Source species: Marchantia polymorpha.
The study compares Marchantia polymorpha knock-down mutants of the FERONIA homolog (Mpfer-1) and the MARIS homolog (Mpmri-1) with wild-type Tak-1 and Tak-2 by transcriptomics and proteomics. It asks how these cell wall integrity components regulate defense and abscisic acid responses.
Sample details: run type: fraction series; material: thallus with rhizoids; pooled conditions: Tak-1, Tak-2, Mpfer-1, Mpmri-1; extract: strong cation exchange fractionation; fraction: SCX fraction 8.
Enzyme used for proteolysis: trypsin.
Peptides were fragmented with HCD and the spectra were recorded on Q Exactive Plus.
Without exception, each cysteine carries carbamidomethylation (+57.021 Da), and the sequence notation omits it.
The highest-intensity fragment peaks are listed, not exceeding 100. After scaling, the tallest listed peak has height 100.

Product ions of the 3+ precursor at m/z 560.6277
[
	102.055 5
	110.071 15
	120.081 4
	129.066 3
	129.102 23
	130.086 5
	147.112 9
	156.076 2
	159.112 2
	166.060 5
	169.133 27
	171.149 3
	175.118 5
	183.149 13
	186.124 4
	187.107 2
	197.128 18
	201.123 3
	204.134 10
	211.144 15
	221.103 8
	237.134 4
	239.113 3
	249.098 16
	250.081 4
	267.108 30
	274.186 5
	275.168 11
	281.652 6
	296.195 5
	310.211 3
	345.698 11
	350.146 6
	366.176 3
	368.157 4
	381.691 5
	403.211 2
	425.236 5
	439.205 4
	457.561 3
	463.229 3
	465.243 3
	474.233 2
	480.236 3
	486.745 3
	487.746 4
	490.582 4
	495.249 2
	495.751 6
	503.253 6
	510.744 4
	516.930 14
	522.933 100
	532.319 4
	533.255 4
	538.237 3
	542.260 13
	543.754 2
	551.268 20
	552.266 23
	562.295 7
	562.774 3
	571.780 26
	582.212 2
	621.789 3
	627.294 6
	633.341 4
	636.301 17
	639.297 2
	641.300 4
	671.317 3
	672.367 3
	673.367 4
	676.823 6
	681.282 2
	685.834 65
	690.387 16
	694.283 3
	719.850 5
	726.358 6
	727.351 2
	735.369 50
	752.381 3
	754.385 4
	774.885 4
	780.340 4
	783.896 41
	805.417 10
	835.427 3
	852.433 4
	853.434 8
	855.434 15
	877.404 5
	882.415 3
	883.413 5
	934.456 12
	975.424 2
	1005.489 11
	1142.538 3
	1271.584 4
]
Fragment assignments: 147.112 [y1], 532.319 [y4], 690.387 [y6], 345.698 [y6++], 805.417 [y7], 403.211 [y7++], 934.456 [y8], 1005.489 [y9], 503.253 [y9++], 571.780 [y10++], 1271.584 [y11], 636.301 [y11++], 685.834 [y12++], 457.561 [y12+++], 735.369 [y13++], 490.582 [y13+++], 783.896 [y14++], 522.933 [y14+++], 211.144 [b2], 310.211 [b3], 495.751 [b9++], 129.102 [y1-H2O], 130.086 [y1-NH3], 673.367 [y6-NH3], 562.774 [y10-H2O++], 627.294 [y11-H2O++], 676.823 [y12-H2O++], 726.358 [y13-H2O++], 774.885 [y14-H2O++], 486.745 [b9-H2O++], 183.149 [a2], 169.133 [int PV-CO], 197.128 [int PV], 239.113 [int EH-CO], 249.098 [int EH-H2O], 267.108 [int EH], 296.195 [int PVV], 366.176 [int VEH], 425.236 [int PVVE], 465.243 [int VVEH], 562.295 [int PVVEH], 102.055 [imm(E)], 110.071 [imm(H)]
Top hit: LPVVEHAEDGTTQRK
Confidence in the match: very strong
Mods: none | Molecular formula: C71H118N22O25 | Theoretical neutral mass: 1678.8638 Da | Precursor mass error: -1.5 ppm | Measured neutral mass: 1678.861 Da